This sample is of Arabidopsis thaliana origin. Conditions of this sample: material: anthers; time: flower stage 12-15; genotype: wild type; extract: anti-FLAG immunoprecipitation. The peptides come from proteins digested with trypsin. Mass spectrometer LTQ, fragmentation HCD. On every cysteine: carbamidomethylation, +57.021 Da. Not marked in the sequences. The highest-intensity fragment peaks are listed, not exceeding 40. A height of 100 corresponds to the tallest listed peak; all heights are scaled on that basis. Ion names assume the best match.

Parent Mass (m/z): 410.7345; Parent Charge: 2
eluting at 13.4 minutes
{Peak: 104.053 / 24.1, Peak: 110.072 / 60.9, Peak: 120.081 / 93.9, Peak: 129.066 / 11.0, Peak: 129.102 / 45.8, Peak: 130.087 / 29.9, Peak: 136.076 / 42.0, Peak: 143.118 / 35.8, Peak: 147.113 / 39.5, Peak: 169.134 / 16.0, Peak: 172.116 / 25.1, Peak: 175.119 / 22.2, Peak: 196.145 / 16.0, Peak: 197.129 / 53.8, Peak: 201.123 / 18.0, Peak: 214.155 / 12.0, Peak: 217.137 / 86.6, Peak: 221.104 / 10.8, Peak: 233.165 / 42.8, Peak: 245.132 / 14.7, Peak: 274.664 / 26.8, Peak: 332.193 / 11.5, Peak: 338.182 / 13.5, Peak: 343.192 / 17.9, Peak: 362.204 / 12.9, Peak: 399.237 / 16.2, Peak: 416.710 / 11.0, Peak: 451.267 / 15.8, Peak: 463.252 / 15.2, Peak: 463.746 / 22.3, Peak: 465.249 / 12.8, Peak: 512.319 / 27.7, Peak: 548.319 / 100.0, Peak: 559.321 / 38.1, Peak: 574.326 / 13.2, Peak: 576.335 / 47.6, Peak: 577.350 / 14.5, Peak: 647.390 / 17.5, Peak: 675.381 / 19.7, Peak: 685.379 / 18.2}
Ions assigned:
147.11 → y1+
362.20 → y4+
463.25 → y5+
576.34 → y6+
245.13 → b2+
129.10 → y1-H2O+
130.09 → y1-NH3+
201.12 → y2-NH3+
217.14 → a2+
104.05 → immonium M
Top candidate: MILTSGAK
Confidence in the match: 0.98
Next best: none close
Mods: none; Formula: C35H65N9O11S; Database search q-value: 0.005; Observed mass: 819.454 Da; Order not shown by the fragments: M1-I2, S5-A7